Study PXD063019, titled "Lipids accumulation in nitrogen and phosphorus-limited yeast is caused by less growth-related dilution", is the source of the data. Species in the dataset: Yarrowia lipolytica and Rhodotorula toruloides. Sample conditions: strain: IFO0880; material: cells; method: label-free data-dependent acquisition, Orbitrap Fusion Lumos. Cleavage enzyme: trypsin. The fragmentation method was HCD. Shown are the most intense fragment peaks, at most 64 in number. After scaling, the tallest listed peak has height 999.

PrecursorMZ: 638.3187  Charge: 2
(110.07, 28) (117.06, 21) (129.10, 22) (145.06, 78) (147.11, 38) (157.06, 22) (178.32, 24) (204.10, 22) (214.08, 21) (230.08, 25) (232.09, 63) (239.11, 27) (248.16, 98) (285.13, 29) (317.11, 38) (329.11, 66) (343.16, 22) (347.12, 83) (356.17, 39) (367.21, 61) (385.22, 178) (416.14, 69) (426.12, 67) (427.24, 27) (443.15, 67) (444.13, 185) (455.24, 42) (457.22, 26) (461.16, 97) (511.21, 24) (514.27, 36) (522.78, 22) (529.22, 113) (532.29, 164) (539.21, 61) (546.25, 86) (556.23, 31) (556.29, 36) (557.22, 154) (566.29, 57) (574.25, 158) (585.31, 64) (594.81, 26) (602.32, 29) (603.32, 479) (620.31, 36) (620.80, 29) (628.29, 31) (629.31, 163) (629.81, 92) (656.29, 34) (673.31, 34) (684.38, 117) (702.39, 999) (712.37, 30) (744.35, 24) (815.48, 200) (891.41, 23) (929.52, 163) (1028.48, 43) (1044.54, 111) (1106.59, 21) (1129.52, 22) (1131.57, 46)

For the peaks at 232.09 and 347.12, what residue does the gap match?
Spacing 115.03 -> aspartate (D), residue mass 115.03.

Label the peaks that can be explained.
imm. H 110.07, a2 117.06, y1-H2O 129.10, b2 145.06, y1 147.11, a3 204.10, b3-H2O 214.08, internal DN 230.08, b3 232.09, internal HT 239.11, y2 248.16, internal FH 285.13, internal SDN 317.11, b4-H2O 329.11, internal DNI 343.16, b4 347.12, internal AFH 356.17, y3-H2O 367.21, y3 385.22, b5-H2O 443.15, b5-NH3 444.13, internal VAFH 455.24, internal AFHT 457.22, b5 461.16, y4-H2O 514.27, y9(2+) 522.78, y4 532.29, a6 546.25, b6-H2O 556.23, b6-NH3 557.22, y10(2+) 566.29, b6 574.25, y5-H2O 585.31, y11(2+) 594.81, y5 603.32, precursor-H2O(2+) 629.31, precursor-NH3(2+) 629.81, b7-NH3 656.29, b7 673.31, y6-H2O 684.38, y6 702.39, b8 744.35, y7 815.48, b9 891.41, y8 929.52, b10 1028.48, y9 1044.54, b11 1129.52, y10 1131.57

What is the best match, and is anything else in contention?
SGSDNIVAFHTK
Probability: 0.99

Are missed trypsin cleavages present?
None.

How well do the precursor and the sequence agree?
Theory gives m/z 638.3200; the error is then -2.1 ppm.